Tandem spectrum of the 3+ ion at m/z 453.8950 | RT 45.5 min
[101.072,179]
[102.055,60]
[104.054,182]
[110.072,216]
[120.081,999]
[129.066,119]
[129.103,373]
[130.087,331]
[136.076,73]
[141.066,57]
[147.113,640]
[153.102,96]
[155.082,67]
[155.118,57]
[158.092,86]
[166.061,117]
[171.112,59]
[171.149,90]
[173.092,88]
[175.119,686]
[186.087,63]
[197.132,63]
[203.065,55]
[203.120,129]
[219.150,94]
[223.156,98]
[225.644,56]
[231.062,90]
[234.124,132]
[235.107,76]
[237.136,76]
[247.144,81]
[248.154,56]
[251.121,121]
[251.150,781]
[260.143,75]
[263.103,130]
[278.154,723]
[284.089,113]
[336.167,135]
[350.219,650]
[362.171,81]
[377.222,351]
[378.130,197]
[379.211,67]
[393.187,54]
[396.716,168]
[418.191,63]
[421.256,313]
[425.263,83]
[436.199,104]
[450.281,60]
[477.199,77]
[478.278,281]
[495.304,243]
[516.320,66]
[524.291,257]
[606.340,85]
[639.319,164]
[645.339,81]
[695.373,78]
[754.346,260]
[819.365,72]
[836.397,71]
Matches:
1) LHVAGQDDFVMK	0.99
Modified residues: none; Chemical formula: C60H94N16O18S; Matched intensity: 73%; Bonds covered: 10 of 11; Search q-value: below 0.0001; Precursor neutral mass: 1358.663 Da; Order taken from the database: L1-H2
Identified fragments: 101.072 = Q immonium | 104.054 = M immonium | 110.072 = H immonium | 120.081 = F immonium | 129.066 = AG internal | 129.103 = y1-H2O | 130.087 = y1-NH3 | 147.113 = y1 | 158.092 = GQ-CO internal | 171.112 = VA internal | 186.087 = GQ internal | 203.065 = DD-CO internal | 219.150 = FV-CO internal | 223.156 = a2 | 231.062 = DD internal | 235.107 = DF-CO internal | 237.136 = HV internal | 247.144 = FV internal | 251.150 = b2 | 260.143 = y2-H2O | 263.103 = DF internal | 278.154 = y2 | 350.219 = b3 | 362.171 = DFV internal | 377.222 = y3 | 378.130 = DDF internal | 421.256 = b4 | 450.281 = a5 | 477.199 = DDFV internal | 478.278 = b5 | 524.291 = y4 | 606.340 = b6 | 639.319 = y5 | 754.346 = y6 | 819.365 = b8-NH3 | 836.397 = b8

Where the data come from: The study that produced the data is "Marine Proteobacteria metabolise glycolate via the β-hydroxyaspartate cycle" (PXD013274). The sample was sourced from Paracoccus denitrificans PD1222. Experimental condition: strain: PD1222; material: cells; time: mid-exponential phase; extract: SDS lysate, tryptic peptides (SP3). The digest was prepared with trypsin. The instrument was Q Exactive.